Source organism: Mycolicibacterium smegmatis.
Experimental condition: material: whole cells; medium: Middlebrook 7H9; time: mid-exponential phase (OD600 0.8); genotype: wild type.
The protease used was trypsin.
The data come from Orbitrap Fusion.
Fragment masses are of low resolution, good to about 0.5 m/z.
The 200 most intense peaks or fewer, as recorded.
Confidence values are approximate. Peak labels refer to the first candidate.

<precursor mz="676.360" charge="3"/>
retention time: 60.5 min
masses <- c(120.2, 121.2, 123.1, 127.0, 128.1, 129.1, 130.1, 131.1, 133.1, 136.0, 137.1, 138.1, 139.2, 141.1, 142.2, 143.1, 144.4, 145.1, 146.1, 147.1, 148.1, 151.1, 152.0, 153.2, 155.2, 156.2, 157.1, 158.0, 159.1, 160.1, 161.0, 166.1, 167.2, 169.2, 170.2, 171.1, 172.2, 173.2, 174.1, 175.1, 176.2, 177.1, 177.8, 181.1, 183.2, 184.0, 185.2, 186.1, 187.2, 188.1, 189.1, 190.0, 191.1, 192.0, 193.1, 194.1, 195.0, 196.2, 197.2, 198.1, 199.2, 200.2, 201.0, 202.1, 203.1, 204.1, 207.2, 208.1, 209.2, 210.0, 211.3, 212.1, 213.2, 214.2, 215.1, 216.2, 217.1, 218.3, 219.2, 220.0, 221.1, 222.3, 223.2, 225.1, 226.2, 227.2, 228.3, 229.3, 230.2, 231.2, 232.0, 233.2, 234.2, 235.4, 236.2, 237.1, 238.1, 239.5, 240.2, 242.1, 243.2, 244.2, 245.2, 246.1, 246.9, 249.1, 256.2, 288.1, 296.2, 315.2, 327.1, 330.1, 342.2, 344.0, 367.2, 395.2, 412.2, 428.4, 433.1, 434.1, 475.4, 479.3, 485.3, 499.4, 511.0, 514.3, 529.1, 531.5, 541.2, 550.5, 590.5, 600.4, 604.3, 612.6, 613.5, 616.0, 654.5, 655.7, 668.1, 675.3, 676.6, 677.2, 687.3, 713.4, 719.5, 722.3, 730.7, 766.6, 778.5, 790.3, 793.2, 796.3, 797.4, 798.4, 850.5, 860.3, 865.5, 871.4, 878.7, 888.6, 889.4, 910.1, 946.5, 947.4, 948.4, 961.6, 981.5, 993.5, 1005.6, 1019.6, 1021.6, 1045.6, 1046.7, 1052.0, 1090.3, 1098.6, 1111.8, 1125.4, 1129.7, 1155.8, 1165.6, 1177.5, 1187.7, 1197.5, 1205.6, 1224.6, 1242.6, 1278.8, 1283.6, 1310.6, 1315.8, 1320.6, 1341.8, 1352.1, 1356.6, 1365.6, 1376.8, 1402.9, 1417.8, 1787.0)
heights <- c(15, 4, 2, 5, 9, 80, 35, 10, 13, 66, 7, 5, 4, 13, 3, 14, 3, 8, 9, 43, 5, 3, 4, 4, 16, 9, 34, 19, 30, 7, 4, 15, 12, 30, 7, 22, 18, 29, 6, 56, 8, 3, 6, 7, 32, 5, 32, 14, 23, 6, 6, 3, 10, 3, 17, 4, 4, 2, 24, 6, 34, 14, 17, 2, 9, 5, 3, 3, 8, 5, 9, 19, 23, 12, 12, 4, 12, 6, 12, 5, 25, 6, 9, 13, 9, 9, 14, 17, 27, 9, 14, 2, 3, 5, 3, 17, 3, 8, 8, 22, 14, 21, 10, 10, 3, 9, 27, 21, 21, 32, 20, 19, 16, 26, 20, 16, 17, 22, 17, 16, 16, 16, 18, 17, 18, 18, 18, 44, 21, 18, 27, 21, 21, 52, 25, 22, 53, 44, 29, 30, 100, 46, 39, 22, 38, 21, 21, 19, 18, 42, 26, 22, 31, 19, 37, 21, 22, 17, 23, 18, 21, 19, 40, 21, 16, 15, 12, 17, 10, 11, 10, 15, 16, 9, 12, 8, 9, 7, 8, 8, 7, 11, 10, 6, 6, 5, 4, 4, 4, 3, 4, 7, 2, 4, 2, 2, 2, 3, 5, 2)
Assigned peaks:
m/z 147.1: y1 +K
m/z 790.3: y8
m/z 889.4: y9 +V
m/z 946.5: y10 +G
m/z 1045.6: y11 +V
m/z 159.1: b2 +AS
m/z 230.2: b3 +A
m/z 687.3: b8
m/z 541.2: b12^2+
m/z 797.4: b18^2+
m/z 129.1: y1-18
m/z 871.4: y9-18
m/z 668.1: b15-18^2+
m/z 947.4: y10 iso1
Candidate peptides:
- ASAIATTAPVVVGVDGSPASEK [confident, 99%]
Calculated monoisotopic mass: 2026.0582 Da
Explained intensity: 14%
Backbone bonds with an ion: 9 of 21
Precursor neutral mass: 2026.058 Da
Order taken from the database: A1-S2, I4-A8, P9-V11, D15-P18, A19-E21